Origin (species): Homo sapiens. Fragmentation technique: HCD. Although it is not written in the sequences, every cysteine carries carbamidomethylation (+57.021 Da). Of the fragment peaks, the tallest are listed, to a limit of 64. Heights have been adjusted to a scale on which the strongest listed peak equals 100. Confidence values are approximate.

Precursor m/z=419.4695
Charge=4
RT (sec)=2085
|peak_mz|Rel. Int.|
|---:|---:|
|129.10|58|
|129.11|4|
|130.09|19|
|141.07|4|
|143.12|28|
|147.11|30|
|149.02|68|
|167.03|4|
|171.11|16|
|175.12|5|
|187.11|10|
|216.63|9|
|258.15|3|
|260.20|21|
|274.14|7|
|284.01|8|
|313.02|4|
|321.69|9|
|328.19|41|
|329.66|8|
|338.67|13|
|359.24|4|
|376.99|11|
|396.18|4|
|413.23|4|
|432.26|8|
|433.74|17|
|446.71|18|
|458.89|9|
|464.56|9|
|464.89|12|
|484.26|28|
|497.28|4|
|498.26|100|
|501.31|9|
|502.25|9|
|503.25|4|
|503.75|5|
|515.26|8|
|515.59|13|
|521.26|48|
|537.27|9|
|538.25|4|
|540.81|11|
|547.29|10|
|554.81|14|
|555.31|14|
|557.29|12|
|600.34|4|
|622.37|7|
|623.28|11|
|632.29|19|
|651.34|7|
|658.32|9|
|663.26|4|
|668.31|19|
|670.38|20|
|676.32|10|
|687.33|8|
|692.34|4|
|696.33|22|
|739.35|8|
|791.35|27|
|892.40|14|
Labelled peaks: 147.11 = y1 +K | 432.26 = y3 +RE | 216.63 = y3^2 | 547.29 = y4 +D | 274.14 = y4^2 | 676.32 = y5 +E | 338.67 = y5^2 | 791.35 = y6 +D | 396.18 = y6^2 | 892.40 = y7 +T | 446.71 = y7^2 | 503.25 = y8^2 +L | 632.29 = y10^2 +EE | 696.33 = y11^2 +K | 464.56 = y11^3 | 502.25 = y12^3 +L | 521.26 = y13^3 +G | 171.11 = b2 +LG | 670.38 = b6 | 129.10 = y1-18 | 130.09 = y1-17 | 258.15 = y2-18 | 658.32 = y5-18 | 329.66 = y5-18^2 | 623.28 = y10-18^2 | 687.33 = y11-18^2 | 143.12 = a2 | 464.89 = y11^3 13C | 503.75 = y8^2 13C
Candidate sequences:
  LGLKEELTDEDREK | 0.99
Mods: none; Calculated monoisotopic mass: 1673.8472 Da; Precursor mass error: +1.0 ppm; Bond coverage: 11 of 13; Protein: Centrosomal protein kizuna (KIZ, Q2M2Z5); Neutral mass: 1673.849 Da; Order not shown by the fragments: R12-E13